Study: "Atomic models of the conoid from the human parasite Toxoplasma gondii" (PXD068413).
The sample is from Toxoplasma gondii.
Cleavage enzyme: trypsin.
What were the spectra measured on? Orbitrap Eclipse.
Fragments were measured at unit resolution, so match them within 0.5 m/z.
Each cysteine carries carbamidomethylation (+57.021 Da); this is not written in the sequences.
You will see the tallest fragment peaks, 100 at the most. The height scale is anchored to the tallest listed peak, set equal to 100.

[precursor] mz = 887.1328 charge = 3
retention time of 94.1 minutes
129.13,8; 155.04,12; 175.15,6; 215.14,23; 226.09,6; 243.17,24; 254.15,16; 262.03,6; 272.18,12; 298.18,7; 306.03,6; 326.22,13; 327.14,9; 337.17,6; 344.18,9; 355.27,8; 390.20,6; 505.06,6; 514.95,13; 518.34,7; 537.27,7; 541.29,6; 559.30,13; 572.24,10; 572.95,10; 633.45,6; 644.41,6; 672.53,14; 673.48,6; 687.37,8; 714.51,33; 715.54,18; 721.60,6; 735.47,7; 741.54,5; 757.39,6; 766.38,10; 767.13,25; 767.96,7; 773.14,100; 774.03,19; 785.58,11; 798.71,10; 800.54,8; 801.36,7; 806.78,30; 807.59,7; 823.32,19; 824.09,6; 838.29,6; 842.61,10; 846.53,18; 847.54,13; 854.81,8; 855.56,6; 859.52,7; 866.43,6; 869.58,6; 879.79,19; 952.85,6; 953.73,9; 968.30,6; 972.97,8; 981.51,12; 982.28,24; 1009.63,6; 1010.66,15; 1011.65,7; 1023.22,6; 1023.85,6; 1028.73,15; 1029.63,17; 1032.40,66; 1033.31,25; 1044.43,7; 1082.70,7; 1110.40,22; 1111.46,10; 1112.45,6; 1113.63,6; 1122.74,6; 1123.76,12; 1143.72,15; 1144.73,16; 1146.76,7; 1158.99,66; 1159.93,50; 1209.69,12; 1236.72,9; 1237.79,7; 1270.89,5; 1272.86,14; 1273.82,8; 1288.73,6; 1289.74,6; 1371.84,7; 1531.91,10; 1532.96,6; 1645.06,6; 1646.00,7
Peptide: ELTPGVTGFILCVEN[+0.9840]GEKPVFVPR - firm, 98%
Modifications: deamidation on N15; Molecular formula: C121H191N29O36S; Calculated mass: 2658.3727 Da; Mass error: +1.4 ppm; Share of listed intensity explained: 50%; Backbone bonds with an ion: 17 of 23; Organism: Toxoplasma gondii; Precursor neutral mass: 2658.377 Da; Order not fixed by the main ion series: E1-L2, G5-V6, G8-F9, G16-E17, P19-V20, F21-V22
Peak identities:
- y1, 175.15
- a2, 215.14
- b2, 243.17
- y2-H2O, 254.15
- y2, 272.18
- b3-H2O, 326.22
- b3, 344.18
- y9++, 514.95
- y4, 518.34
- y6, 714.51
- y6 isotope, 715.54
- y13++, 766.38
- y21+++, 773.14
- y22+++, 806.78
- y14++, 823.32
- y7, 842.61
- y15++, 879.79
- y17++, 981.51
- y9-H2O, 1010.66
- y9, 1028.73
- y18++, 1032.40
- y20++, 1110.40
- y10, 1143.72
- y21++, 1158.99
- y11, 1272.86
- y11 isotope, 1273.82
- b12, 1288.73
- b12 isotope, 1289.74
- y12, 1371.84
- y13, 1531.91
- y13 isotope, 1532.96
- y14, 1645.06
- y14 isotope, 1646.00